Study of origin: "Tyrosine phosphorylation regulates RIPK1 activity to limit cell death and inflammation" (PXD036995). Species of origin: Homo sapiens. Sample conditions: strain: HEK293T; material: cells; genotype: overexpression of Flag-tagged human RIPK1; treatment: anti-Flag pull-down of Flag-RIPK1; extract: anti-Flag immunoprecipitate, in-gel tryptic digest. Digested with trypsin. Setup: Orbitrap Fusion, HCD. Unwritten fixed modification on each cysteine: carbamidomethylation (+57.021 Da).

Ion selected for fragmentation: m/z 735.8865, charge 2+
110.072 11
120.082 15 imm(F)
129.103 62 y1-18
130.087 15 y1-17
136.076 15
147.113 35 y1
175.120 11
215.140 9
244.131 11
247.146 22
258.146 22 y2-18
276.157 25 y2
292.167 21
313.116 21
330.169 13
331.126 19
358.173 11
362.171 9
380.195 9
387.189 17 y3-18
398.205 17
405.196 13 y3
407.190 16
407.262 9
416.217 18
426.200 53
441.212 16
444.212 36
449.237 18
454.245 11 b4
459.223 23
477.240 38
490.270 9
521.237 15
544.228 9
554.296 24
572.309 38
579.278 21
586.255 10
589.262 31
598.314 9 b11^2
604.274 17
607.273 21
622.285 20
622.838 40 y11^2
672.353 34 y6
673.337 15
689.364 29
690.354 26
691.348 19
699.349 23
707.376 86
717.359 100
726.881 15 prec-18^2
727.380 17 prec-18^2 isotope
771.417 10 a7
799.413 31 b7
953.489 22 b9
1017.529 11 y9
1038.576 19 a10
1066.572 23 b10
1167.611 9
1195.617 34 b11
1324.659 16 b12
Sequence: PEARPTFPGIEEK
Assignment confidence: confident
Molecular formula: C66H103N17O21; Theoretical neutral mass: 1469.7514 Da; Precursor mass error: +4.8 ppm; Explained intensity: 34%; Backbone bonds with an ion: 7 of 12